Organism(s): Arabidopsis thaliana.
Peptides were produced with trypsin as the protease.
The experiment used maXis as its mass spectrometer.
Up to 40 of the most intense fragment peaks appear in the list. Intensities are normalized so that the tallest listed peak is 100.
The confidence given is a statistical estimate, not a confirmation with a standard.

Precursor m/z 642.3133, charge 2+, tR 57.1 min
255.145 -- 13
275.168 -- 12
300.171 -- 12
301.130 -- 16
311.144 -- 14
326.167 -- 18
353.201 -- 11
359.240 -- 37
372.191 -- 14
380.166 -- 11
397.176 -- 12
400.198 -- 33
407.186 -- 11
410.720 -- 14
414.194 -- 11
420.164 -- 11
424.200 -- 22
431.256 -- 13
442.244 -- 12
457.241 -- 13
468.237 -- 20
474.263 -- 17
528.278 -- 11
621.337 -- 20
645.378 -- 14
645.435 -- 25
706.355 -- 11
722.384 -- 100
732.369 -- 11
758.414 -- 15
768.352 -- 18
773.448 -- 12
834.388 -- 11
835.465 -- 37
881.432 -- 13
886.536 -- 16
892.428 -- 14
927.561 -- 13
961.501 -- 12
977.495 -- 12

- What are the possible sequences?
  EGDFLTFDALR
Confidence in the match: very strong, 99%

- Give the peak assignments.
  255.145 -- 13 [?]
275.168 -- 12 [?]
300.171 -- 12 [?]
301.130 -- 16 [?]
311.144 -- 14 [?]
326.167 -- 18 [?]
353.201 -- 11 [?]
359.240 -- 37 [y3]
372.191 -- 14 [?]
380.166 -- 11 [?]
397.176 -- 12 [?]
400.198 -- 33 [?]
407.186 -- 11 [?]
410.720 -- 14 [?]
414.194 -- 11 [?]
420.164 -- 11 [?]
424.200 -- 22 [?]
431.256 -- 13 [?]
442.244 -- 12 [?]
457.241 -- 13 [y4-NH3]
468.237 -- 20 [?]
474.263 -- 17 [y4]
528.278 -- 11 [?]
621.337 -- 20 [y5]
645.378 -- 14 [?]
645.435 -- 25 [?]
706.355 -- 11 [?]
722.384 -- 100 [y6]
732.369 -- 11 [?]
758.414 -- 15 [?]
768.352 -- 18 [?]
773.448 -- 12 [?]
834.388 -- 11 [?]
835.465 -- 37 [y7]
881.432 -- 13 [?]
886.536 -- 16 [?]
892.428 -- 14 [?]
927.561 -- 13 [?]
961.501 -- 12 [?]
977.495 -- 12 [?]